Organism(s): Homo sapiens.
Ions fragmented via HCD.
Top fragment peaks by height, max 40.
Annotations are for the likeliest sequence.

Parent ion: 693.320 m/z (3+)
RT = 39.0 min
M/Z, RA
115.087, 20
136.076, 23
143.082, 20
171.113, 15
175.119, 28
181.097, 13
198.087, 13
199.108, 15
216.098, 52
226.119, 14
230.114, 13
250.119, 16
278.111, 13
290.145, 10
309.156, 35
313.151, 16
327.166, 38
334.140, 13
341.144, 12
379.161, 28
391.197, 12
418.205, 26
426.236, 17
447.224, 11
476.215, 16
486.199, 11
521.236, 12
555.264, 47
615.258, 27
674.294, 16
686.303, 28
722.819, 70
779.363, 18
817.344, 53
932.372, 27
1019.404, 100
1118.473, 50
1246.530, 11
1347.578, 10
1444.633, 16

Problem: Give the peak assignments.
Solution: 175.119 [y1], 290.145 [y2], 418.205 [y3], 555.264 [y4], 686.303 [y5], 817.344 [y6], 932.372 [y7], 1019.404 [y8], 1118.473 [y9], 1246.530 [y10], 1347.578 [y11], 674.294 [y11(2+)], 1444.633 [y12], 722.819 [y12(2+)], 779.363 [y13(2+)], 143.082 [b2], 521.236 [b5], 615.258 [y10-NH3(2+)], 226.119 [b3-H2O], 341.144 [b4-NH3], 115.087 [a2], 171.113 [int(PT-CO)], 181.097 [int(PT-H2O)], 198.087 [int(TN-H2O)], 199.108 [int(PT)], 216.098 [int(TN)], 230.114 [int(TQ)], 250.119 [int(NY-CO)], 278.111 [int(NY)], 309.156 [int(PTQ-H2O)], 327.166 [int(PTQ)], 379.161 [int(TNY)], 391.197 [int(NYL)], 426.236 [int(PTQV)], 136.076 [imm. Y]

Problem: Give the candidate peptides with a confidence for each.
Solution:
- AATNYLPTQVSDMMHQDR | almost certain

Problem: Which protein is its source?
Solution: WD repeat domain phosphoinositide-interacting protein 1 (WIPI1, Q5MNZ9), residues 285 to 302.